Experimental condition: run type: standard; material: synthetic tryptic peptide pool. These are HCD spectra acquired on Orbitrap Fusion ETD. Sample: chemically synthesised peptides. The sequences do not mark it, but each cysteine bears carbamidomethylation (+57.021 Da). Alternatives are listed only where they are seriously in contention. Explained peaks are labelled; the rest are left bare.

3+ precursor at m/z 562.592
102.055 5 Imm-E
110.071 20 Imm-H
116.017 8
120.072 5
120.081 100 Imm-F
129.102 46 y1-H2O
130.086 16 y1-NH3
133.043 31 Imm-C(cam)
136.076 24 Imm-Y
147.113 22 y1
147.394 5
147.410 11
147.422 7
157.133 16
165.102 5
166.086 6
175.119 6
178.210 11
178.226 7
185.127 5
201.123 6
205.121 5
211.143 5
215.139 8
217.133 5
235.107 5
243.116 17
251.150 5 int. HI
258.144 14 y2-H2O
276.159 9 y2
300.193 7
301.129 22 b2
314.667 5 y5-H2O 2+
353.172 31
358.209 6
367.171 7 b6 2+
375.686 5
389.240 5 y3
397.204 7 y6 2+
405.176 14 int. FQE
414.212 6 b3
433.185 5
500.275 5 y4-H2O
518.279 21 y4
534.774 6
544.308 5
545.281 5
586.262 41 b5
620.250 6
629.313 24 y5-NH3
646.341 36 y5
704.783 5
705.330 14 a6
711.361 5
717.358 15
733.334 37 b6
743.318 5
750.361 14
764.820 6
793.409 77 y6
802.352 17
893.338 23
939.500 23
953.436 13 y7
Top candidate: YHIGDFCFQEIEK
Confidence in the match: 99%
PTMs: only the fixed ones
Calculated mass: 1684.7555 Da
Bond coverage: 10 of 12
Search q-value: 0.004
Measured neutral mass: 1684.754 Da
Order taken from the database: Y1-H2, G4-D5